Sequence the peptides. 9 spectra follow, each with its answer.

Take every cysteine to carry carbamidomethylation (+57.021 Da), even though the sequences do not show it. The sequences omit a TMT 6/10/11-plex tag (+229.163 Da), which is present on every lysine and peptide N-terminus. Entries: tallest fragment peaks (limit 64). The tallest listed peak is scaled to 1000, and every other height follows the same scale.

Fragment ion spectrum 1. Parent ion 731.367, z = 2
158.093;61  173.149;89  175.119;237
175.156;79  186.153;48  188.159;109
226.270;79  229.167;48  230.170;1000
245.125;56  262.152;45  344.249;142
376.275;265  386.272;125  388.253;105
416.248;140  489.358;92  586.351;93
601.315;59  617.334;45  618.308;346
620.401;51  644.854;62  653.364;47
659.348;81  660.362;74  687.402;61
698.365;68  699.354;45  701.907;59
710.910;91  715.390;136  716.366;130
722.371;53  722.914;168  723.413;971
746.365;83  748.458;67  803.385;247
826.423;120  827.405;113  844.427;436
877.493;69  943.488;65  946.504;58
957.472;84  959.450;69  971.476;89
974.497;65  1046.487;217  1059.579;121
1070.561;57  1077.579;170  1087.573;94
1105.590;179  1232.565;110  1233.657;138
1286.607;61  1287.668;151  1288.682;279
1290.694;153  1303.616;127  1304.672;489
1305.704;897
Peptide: WSDQGPAQTSR [confident]
Fragment matches:
158.093;61[y1-NH3]  173.149;89[?]  175.119;237[y1]
175.156;79[?]  186.153;48[?]  188.159;109[?]
226.270;79[?]  229.167;48[?]  230.170;1000[cleaved tag]
245.125;56[y2-NH3]  262.152;45[y2]  344.249;142[?]
376.275;265[?]  386.272;125[?]  388.253;105[a1]
416.248;140[b1]  489.358;92[?]  586.351;93[?]
601.315;59[?]  617.334;45[?]  618.308;346[b3]
620.401;51[?]  644.854;62[?]  653.364;47[?]
659.348;81[y6]  660.362;74[?]  687.402;61[?]
698.365;68[y7-H2O]  699.354;45[?]  701.907;59[?]
710.910;91[?]  715.390;136[?]  716.366;130[y7]
722.371;53[?]  722.914;168[?]  723.413;971[?]
746.365;83[b4]  748.458;67[?]  803.385;247[b5]
826.423;120[y8-H2O]  827.405;113[y8-NH3]  844.427;436[y8]
877.493;69[?]  943.488;65[?]  946.504;58[?]
957.472;84[?]  959.450;69[y9]  971.476;89[b7]
974.497;65[?]  1046.487;217[y10]  1059.579;121[?]
1070.561;57[?]  1077.579;170[?]  1087.573;94[?]
1105.590;179[?]  1232.565;110[?]  1233.657;138[?]
1286.607;61[?]  1287.668;151[?]  1288.682;279[?]
1290.694;153[?]  1303.616;127[?]  1304.672;489[?]
1305.704;897[?]

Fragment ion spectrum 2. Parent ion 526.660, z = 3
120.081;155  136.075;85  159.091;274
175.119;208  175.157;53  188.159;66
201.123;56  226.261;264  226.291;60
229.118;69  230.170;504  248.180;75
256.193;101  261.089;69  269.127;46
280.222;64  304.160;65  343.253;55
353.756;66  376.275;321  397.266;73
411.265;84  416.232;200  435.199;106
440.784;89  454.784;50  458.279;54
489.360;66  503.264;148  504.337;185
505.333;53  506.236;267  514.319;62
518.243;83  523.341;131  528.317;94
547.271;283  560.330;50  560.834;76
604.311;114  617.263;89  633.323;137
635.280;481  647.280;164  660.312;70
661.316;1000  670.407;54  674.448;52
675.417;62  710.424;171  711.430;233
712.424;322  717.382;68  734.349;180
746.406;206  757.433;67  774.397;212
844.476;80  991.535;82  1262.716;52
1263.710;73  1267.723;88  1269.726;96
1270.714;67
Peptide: KFSSFFK [fairly confident]
Fragment matches:
120.081;155[F immonium]  136.075;85[?]  159.091;274[?]
175.119;208[?]  175.157;53[?]  188.159;66[?]
201.123;56[?]  226.261;264[?]  226.291;60[?]
229.118;69[?]  230.170;504[cleaved tag]  248.180;75[?]
256.193;101[?]  261.089;69[?]  269.127;46[?]
280.222;64[?]  304.160;65[?]  343.253;55[?]
353.756;66[?]  376.275;321[y1]  397.266;73[?]
411.265;84[b3²⁺]  416.232;200[?]  435.199;106[?]
440.784;89[?]  454.784;50[b4²⁺]  458.279;54[?]
489.360;66[?]  503.264;148[?]  504.337;185[?]
505.333;53[y2-H2O]  506.236;267[?]  514.319;62[?]
518.243;83[?]  523.341;131[y2]  528.317;94[b5²⁺]
547.271;283[?]  560.330;50[?]  560.834;76[?]
604.311;114[?]  617.263;89[?]  633.323;137[?]
635.280;481[?]  647.280;164[?]  660.312;70[?]
661.316;1000[?]  670.407;54[y3]  674.448;52[?]
675.417;62[?]  710.424;171[?]  711.430;233[?]
712.424;322[?]  717.382;68[?]  734.349;180[?]
746.406;206[?]  757.433;67[y4]  774.397;212[?]
844.476;80[y5]  991.535;82[y6]  1262.716;52[?]
1263.710;73[?]  1267.723;88[?]  1269.726;96[?]
1270.714;67[?]

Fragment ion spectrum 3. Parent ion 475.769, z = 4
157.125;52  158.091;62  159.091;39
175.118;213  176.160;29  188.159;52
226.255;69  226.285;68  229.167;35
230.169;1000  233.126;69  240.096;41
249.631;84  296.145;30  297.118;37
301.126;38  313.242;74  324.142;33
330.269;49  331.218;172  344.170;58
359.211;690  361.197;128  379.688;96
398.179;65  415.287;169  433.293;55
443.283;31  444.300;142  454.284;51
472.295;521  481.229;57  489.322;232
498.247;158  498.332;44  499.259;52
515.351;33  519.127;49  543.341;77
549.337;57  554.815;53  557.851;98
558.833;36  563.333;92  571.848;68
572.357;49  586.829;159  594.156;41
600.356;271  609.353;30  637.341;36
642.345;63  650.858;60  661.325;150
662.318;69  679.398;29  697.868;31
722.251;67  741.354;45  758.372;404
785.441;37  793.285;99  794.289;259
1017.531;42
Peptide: ELQQGKPYHWR [confident]
Fragment matches:
157.125;52[?]  158.091;62[y1-NH3]  159.091;39[W immonium]
175.118;213[y1]  176.160;29[?]  188.159;52[?]
226.255;69[?]  226.285;68[?]  229.167;35[?]
230.169;1000[cleaved tag]  233.126;69[?]  240.096;41[?]
249.631;84[y3²⁺]  296.145;30[?]  297.118;37[?]
301.126;38[int. YH]  313.242;74[?]  324.142;33[int. HW]
330.269;49[?]  331.218;172[a1]  344.170;58[y2-NH3]
359.211;690[b1]  361.197;128[y2]  379.688;96[y5²⁺]
398.179;65[int. PYH]  415.287;169[int. GK]  433.293;55[?]
443.283;31[?]  444.300;142[a2]  454.284;51[b2-H2O]
472.295;521[b2]  481.229;57[y3-NH3]  489.322;232[?]
498.247;158[?]  498.332;44[?]  499.259;52[?]
515.351;33[?]  519.127;49[?]  543.341;77[int. QGK]
549.337;57[?]  554.815;53[?]  557.851;98[?]
558.833;36[?]  563.333;92[b6-NH3²⁺]  571.848;68[b6²⁺]
572.357;49[a3]  586.829;159[y7²⁺]  594.156;41[?]
600.356;271[b3]  609.353;30[?]  637.341;36[?]
642.345;63[y8-NH3²⁺]  650.858;60[y8²⁺]  661.325;150[y4]
662.318;69[?]  679.398;29[?]  697.868;31[?]
722.251;67[?]  741.354;45[?]  758.372;404[y5]
785.441;37[?]  793.285;99[?]  794.289;259[?]
1017.531;42[?]

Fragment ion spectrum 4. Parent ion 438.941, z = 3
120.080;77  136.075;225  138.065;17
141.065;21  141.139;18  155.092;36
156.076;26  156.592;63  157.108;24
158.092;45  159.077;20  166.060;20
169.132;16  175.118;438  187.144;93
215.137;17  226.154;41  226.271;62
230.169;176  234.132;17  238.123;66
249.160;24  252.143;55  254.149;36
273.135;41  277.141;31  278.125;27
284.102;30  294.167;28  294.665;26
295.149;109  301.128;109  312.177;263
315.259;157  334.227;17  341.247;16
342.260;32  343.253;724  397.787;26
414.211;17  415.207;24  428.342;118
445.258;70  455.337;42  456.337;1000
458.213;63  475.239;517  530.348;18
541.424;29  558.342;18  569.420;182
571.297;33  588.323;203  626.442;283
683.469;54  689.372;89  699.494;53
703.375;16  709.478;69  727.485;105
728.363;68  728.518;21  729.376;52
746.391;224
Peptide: LLIGTLYHR [confident]
Fragment matches:
120.080;77[?]  136.075;225[Y immonium]  138.065;17[?]
141.065;21[int. GT-H2O]  141.139;18[?]  155.092;36[?]
156.076;26[?]  156.592;63[y2²⁺]  157.108;24[y1-H2O]
158.092;45[y1-NH3]  159.077;20[int. GT]  166.060;20[?]
169.132;16[?]  175.118;438[y1]  187.144;93[int. TL-CO]
215.137;17[int. TL]  226.154;41[?]  226.271;62[?]
230.169;176[cleaved tag]  234.132;17[?]  238.123;66[y3²⁺]
249.160;24[?]  252.143;55[?]  254.149;36[?]
273.135;41[int. YH-CO]  277.141;31[?]  278.125;27[?]
284.102;30[?]  294.167;28[y2-H2O]  294.665;26[y4²⁺]
295.149;109[y2-NH3]  301.128;109[int. YH]  312.177;263[y2]
315.259;157[a1]  334.227;17[?]  341.247;16[?]
342.260;32[?]  343.253;724[b1]  397.787;26[?]
414.211;17[int. LYH]  415.207;24[?]  428.342;118[a2]
445.258;70[?]  455.337;42[?]  456.337;1000[b2]
458.213;63[y3-NH3]  475.239;517[y3]  530.348;18[?]
541.424;29[a3]  558.342;18[?]  569.420;182[b3]
571.297;33[y4-NH3]  588.323;203[y4]  626.442;283[b4]
683.469;54[?]  689.372;89[y5]  699.494;53[a5]
703.375;16[?]  709.478;69[b5-H2O]  727.485;105[b5]
728.363;68[?]  728.518;21[?]  729.376;52[?]
746.391;224[y6]

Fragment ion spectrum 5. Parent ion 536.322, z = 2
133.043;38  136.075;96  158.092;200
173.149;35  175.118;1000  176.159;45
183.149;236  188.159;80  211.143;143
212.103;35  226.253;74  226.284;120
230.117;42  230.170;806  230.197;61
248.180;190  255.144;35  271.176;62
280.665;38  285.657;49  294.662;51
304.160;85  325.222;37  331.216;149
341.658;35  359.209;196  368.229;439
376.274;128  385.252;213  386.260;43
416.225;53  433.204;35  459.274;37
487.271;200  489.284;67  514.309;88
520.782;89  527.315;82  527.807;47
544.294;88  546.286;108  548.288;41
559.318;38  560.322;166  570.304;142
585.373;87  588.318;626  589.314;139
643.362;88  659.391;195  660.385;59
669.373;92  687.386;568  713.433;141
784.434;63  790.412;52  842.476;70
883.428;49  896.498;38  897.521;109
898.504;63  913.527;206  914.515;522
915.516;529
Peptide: EQTVPIR [fairly confident]
Fragment matches:
133.043;38[?]  136.075;96[?]  158.092;200[y1-NH3]
173.149;35[?]  175.118;1000[y1]  176.159;45[?]
183.149;236[int. PI-CO]  188.159;80[?]  211.143;143[int. PI]
212.103;35[?]  226.253;74[?]  226.284;120[?]
230.117;42[?]  230.170;806[cleaved tag]  230.197;61[?]
248.180;190[?]  255.144;35[?]  271.176;62[y2-NH3]
280.665;38[?]  285.657;49[?]  294.662;51[?]
304.160;85[?]  325.222;37[?]  331.216;149[a1]
341.658;35[?]  359.209;196[b1]  368.229;439[y3-NH3]
376.274;128[?]  385.252;213[y3]  386.260;43[?]
416.225;53[?]  433.204;35[?]  459.274;37[a2]
487.271;200[b2]  489.284;67[?]  514.309;88[?]
520.782;89[?]  527.315;82[parent-H2O²⁺]  527.807;47[parent-NH3²⁺]
544.294;88[?]  546.286;108[?]  548.288;41[?]
559.318;38[?]  560.322;166[a3]  570.304;142[b3-H2O]
585.373;87[y5]  588.318;626[b3]  589.314;139[?]
643.362;88[?]  659.391;195[a4]  660.385;59[?]
669.373;92[b4-H2O]  687.386;568[b4]  713.433;141[y6]
784.434;63[b5]  790.412;52[?]  842.476;70[?]
883.428;49[?]  896.498;38[?]  897.521;109[b6]
898.504;63[?]  913.527;206[?]  914.515;522[?]
915.516;529[?]

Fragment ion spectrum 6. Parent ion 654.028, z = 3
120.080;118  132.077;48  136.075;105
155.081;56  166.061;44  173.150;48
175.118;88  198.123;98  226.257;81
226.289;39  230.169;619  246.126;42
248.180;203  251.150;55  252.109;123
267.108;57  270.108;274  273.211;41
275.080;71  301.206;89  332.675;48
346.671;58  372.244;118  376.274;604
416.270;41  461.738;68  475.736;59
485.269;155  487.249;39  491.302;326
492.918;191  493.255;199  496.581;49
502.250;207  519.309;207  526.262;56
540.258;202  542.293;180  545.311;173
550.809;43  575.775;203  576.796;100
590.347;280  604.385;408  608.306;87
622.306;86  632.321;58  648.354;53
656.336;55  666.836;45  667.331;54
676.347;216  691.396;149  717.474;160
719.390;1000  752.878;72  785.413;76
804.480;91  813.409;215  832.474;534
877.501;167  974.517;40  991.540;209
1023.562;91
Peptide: AAFAELHNCIIDK [confident]
Fragment matches:
120.080;118[F immonium]  132.077;48[?]  136.075;105[?]
155.081;56[?]  166.061;44[?]  173.150;48[?]
175.118;88[?]  198.123;98[?]  226.257;81[?]
226.289;39[?]  230.169;619[cleaved tag]  246.126;42[?]
248.180;203[?]  251.150;55[int. LH]  252.109;123[int. HN]
267.108;57[?]  270.108;274[?]  273.211;41[a1]
275.080;71[int. NC]  301.206;89[b1]  332.675;48[?]
346.671;58[?]  372.244;118[b2]  376.274;604[y1]
416.270;41[?]  461.738;68[?]  475.736;59[?]
485.269;155[b7²⁺]  487.249;39[?]  491.302;326[y2]
492.918;191[?]  493.255;199[?]  496.581;49[?]
502.250;207[?]  519.309;207[b3]  526.262;56[?]
540.258;202[?]  542.293;180[b8²⁺]  545.311;173[?]
550.809;43[?]  575.775;203[?]  576.796;100[?]
590.347;280[b4]  604.385;408[y3]  608.306;87[?]
622.306;86[b9²⁺]  632.321;58[?]  648.354;53[parent-NH3³⁺]
656.336;55[?]  666.836;45[?]  667.331;54[?]
676.347;216[?]  691.396;149[a5]  717.474;160[y4]
719.390;1000[b5]  752.878;72[?]  785.413;76[?]
804.480;91[a6]  813.409;215[?]  832.474;534[b6]
877.501;167[y5]  974.517;40[y6-NH3]  991.540;209[y6]
1023.562;91[?]

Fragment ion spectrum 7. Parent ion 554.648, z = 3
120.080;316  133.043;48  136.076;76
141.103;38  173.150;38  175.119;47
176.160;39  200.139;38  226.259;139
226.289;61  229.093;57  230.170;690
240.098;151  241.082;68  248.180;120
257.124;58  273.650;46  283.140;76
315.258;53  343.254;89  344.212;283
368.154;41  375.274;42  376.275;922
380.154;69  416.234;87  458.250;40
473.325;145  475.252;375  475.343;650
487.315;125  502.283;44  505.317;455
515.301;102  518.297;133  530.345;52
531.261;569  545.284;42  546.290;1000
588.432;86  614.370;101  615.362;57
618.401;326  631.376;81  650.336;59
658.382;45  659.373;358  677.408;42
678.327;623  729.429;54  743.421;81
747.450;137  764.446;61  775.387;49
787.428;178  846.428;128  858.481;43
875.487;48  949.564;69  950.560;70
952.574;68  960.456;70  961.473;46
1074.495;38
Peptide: NMAIQQELEK [confident]
Fragment matches:
120.080;316[?]  133.043;48[?]  136.076;76[?]
141.103;38[?]  173.150;38[?]  175.119;47[?]
176.160;39[?]  200.139;38[?]  226.259;139[?]
226.289;61[?]  229.093;57[?]  230.170;690[cleaved tag]
240.098;151[?]  241.082;68[?]  248.180;120[?]
257.124;58[int. QQ]  273.650;46[?]  283.140;76[?]
315.258;53[?]  343.254;89[?]  344.212;283[b1]
368.154;41[?]  375.274;42[?]  376.275;922[y1]
380.154;69[?]  416.234;87[?]  458.250;40[?]
473.325;145[?]  475.252;375[b2]  475.343;650[?]
487.315;125[?]  502.283;44[y6²⁺]  505.317;455[y2]
515.301;102[?]  518.297;133[a3]  530.345;52[?]
531.261;569[?]  545.284;42[?]  546.290;1000[b3]
588.432;86[?]  614.370;101[?]  615.362;57[?]
618.401;326[y3]  631.376;81[a4]  650.336;59[?]
658.382;45[?]  659.373;358[b4]  677.408;42[?]
678.327;623[?]  729.429;54[y4-H2O]  743.421;81[?]
747.450;137[y4]  764.446;61[?]  775.387;49[?]
787.428;178[b5]  846.428;128[?]  858.481;43[y5-NH3]
875.487;48[?]  949.564;69[?]  950.560;70[?]
952.574;68[?]  960.456;70[?]  961.473;46[?]
1074.495;38[?]

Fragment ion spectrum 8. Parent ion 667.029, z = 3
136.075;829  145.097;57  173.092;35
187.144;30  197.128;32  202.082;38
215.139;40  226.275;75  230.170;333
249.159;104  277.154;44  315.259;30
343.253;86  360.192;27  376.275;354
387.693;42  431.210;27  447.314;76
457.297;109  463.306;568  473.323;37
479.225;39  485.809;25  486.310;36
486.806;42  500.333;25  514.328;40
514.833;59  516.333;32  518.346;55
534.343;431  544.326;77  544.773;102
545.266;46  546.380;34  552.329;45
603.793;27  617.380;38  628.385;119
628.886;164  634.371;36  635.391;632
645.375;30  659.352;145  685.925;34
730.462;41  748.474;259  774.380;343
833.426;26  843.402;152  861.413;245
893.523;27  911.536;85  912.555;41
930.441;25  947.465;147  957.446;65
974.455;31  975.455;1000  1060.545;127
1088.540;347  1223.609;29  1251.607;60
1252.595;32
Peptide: INSDDSNLYLTASK [confident]
Fragment matches:
136.075;829[Y immonium]  145.097;57[int. TA-CO]  173.092;35[int. TA]
187.144;30[int. LT-CO]  197.128;32[int. LT-H2O]  202.082;38[int. NS]
215.139;40[int. LT]  226.275;75[?]  230.170;333[cleaved tag]
249.159;104[int. LY-CO]  277.154;44[int. LY]  315.259;30[a1]
343.253;86[b1]  360.192;27[?]  376.275;354[y1]
387.693;42[?]  431.210;27[?]  447.314;76[?]
457.297;109[b2]  463.306;568[y2]  473.323;37[?]
479.225;39[?]  485.809;25[?]  486.310;36[?]
486.806;42[?]  500.333;25[?]  514.328;40[?]
514.833;59[?]  516.333;32[a3]  518.346;55[?]
534.343;431[y3]  544.326;77[b3]  544.773;102[?]
545.266;46[?]  546.380;34[?]  552.329;45[?]
603.793;27[?]  617.380;38[y4-H2O]  628.385;119[?]
628.886;164[?]  634.371;36[?]  635.391;632[y4]
645.375;30[?]  659.352;145[b4]  685.925;34[?]
730.462;41[y5-H2O]  748.474;259[y5]  774.380;343[b5]
833.426;26[?]  843.402;152[b6-H2O]  861.413;245[b6]
893.523;27[y6-H2O]  911.536;85[y6]  912.555;41[?]
930.441;25[?]  947.465;147[a7]  957.446;65[b7-H2O]
974.455;31[?]  975.455;1000[b7]  1060.545;127[a8]
1088.540;347[b8]  1223.609;29[a9]  1251.607;60[b9]
1252.595;32[?]

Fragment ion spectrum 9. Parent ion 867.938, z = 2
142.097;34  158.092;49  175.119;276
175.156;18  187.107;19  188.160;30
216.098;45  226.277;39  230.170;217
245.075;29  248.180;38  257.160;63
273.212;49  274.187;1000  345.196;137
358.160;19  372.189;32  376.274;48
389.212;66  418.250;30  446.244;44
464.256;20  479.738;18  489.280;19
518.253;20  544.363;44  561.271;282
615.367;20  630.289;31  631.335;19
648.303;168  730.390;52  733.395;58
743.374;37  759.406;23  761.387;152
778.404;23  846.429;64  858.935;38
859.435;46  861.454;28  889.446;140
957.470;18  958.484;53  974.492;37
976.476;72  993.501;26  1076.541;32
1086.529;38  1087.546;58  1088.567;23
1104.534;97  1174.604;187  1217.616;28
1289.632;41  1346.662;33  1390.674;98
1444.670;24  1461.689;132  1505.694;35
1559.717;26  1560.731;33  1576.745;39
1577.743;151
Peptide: DTDSLQSQIEDVR [confident]
Fragment matches:
142.097;34[?]  158.092;49[y1-NH3]  175.119;276[y1]
175.156;18[?]  187.107;19[?]  188.160;30[?]
216.098;45[int. QS]  226.277;39[?]  230.170;217[cleaved tag]
245.075;29[int. ED]  248.180;38[?]  257.160;63[y2-NH3]
273.212;49[?]  274.187;1000[y2]  345.196;137[b1]
358.160;19[int. IED]  372.189;32[y3-NH3]  376.274;48[?]
389.212;66[y3]  418.250;30[a2]  446.244;44[b2]
464.256;20[?]  479.738;18[?]  489.280;19[?]
518.253;20[y4]  544.363;44[?]  561.271;282[b3]
615.367;20[?]  630.289;31[b4-H2O]  631.335;19[y5]
648.303;168[b4]  730.390;52[?]  733.395;58[a5]
743.374;37[b5-H2O]  759.406;23[?]  761.387;152[b5]
778.404;23[?]  846.429;64[y7]  858.935;38[parent-H2O²⁺]
859.435;46[parent-H2O²⁺ iso1]  861.454;28[a6]  889.446;140[b6]
957.470;18[y8-NH3]  958.484;53[?]  974.492;37[y8]
976.476;72[b7]  993.501;26[?]  1076.541;32[a8]
1086.529;38[b8-H2O]  1087.546;58[?]  1088.567;23[?]
1104.534;97[b8]  1174.604;187[y10]  1217.616;28[b9]
1289.632;41[y11]  1346.662;33[b10]  1390.674;98[y12]
1444.670;24[b11-NH3]  1461.689;132[b11]  1505.694;35[?]
1559.717;26[?]  1560.731;33[?]  1576.745;39[?]
1577.743;151[?]

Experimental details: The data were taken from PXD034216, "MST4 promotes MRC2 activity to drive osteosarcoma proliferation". Organism(s): Homo sapiens. Experimental condition: strain: SaOS-2; material: osteosarcoma cells; tmt mix: MST4 overexpression and empty vector control, three replicates each. Digestion: trypsin. For these measurements the instrument was Orbitrap Fusion and fragmentation was done by HCD.